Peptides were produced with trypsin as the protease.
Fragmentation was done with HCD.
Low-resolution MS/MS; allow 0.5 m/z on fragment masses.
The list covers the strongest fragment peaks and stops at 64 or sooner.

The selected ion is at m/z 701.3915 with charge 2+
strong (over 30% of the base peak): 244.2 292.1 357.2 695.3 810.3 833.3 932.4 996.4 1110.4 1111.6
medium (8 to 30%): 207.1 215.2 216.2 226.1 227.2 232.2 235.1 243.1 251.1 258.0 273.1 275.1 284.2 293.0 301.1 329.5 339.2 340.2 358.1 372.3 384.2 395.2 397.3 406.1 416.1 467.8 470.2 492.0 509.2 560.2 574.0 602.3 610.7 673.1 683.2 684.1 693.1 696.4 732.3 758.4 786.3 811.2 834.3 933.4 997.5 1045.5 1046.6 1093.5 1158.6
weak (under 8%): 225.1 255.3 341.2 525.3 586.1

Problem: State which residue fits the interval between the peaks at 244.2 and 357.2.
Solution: Delta = 113.0; match: leucine or isoleucine (L/I) (residue mass 113.1).

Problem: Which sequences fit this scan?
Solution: NELLVTTAYHLK, probability 0.99

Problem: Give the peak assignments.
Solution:
216.2: a2
226.1: b2-H2O
243.1: y2-NH3
244.2: b2
339.2: b3-H2O
340.2: b3-NH3
357.2: b3
358.1: b3 13C
397.3: y3
470.2: b4
560.2: y4
732.3: y6
833.3: y7
834.3: y7 13C
932.4: y8
933.4: y8 13C
1045.5: y9
1046.6: y9 13C
1158.6: y10

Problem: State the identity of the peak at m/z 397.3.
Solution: The identity of the m/z 397.3 peak is y3: the last 3 residues (HLK), charge 1+.

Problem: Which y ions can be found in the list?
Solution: y3, y4, y6, y7, y8, y9 and y10.